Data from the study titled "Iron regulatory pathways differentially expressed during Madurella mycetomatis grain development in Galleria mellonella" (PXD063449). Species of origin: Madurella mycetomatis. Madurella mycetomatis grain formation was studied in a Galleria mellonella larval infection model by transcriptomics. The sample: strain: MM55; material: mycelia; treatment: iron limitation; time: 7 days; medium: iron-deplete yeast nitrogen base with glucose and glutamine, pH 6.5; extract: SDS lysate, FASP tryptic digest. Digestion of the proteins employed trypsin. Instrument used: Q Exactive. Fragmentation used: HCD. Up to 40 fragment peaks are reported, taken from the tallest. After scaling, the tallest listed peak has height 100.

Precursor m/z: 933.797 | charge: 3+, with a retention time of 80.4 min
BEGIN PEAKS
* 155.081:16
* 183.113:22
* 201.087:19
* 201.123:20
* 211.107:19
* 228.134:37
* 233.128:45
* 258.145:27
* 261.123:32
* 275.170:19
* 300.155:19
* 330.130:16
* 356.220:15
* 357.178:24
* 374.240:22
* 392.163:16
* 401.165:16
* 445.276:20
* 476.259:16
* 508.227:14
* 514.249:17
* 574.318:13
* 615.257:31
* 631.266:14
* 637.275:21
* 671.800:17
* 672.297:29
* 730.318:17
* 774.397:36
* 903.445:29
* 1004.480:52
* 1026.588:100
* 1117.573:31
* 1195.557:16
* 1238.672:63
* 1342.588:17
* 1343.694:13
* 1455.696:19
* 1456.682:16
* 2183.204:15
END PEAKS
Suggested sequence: INPYMSNPC(cam)HIELILTEAEEAVQK (very likely, 90%)
Calculated mass: 2798.3619 Da
Intensity explained: 41%
Backbone bonds with an ion: 9 of 23
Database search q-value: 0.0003
Protein match: Large ribosomal subunit protein uL22 (MMYC01_204775, A0A175W5M6)
Protein positions: 159-182
Species: Madurella mycetomatis
Precursor neutral mass: 2798.369 Da
Residues whose order the peaks leave open: I1-N2, P3-I14, A18-E19, Q23-K24
Assigned peaks: 1004.48 = y_9, 228.13 = b_2, 774.40 = y_7, 1117.57 = y_10, 903.45 = y_8, 258.15 = y_2-NH3, 374.24 = y_3, 637.28 = internal PC(cam)HIE, 445.28 = y_4, 211.11 = b_2-NH3, 275.17 = y_2, 300.16 = internal EAV, 330.13 = internal EAE, 401.17 = internal AEEA, 392.16 = internal PYM, 356.22 = internal IEL, 574.32 = y_5